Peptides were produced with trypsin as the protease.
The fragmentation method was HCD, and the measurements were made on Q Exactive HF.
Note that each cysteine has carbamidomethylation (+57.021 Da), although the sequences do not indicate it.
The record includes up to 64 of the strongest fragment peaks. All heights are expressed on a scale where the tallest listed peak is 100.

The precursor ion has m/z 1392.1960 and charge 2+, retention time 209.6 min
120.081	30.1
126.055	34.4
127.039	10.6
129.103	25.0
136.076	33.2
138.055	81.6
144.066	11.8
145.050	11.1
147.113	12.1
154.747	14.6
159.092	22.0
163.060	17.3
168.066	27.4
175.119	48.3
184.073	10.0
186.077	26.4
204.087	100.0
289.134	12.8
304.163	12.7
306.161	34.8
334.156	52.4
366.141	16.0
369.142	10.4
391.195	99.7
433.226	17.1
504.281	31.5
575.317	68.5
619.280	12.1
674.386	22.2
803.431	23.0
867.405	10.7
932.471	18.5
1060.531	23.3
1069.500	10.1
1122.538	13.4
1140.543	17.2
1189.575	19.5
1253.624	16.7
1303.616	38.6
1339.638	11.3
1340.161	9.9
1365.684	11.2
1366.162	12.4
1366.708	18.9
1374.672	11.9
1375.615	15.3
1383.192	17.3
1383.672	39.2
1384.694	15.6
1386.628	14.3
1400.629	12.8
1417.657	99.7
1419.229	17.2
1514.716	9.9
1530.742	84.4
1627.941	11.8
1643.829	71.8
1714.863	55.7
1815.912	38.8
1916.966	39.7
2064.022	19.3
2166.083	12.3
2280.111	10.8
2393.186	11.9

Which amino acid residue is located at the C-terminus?
Residue: arginine (R).

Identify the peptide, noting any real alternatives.
WFVADTFTTALLNNEQEEVAISER
ID confidence: 0.99

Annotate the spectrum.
{"imm. F": 120.08, "imm. W": 159.09, "y1": 175.12, "y2": 304.16, "a2": 306.16, "b2": 334.16, "y3": 391.20, "b3": 433.23, "y4": 504.28, "y5": 575.32, "y6": 674.39, "y7": 803.43, "b7": 867.41, "y8": 932.47, "y9": 1060.53, "b9": 1069.50, "b10-H2O": 1122.54, "b10": 1140.54, "y10": 1189.58, "b11": 1253.62, "y11": 1303.62, "b12": 1366.71, "prec-H2O++": 1383.19, "prec-NH3++": 1383.67, "y12-NH3": 1400.63, "y12": 1417.66, "y13": 1530.74, "y14": 1643.83, "y15": 1714.86, "y16": 1815.91, "y17": 1916.97, "y18": 2064.02, "b21": 2393.19}

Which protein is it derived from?
Lamin Dm0 (101743323, A0A8R1WPW6), residues 559 to 582.

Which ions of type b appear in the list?
b2, b3, b7, b9, b10, b11, b12 and b21.

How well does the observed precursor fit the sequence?
The m/z should be 1392.1798 in theory, so the error is +11.7 ppm.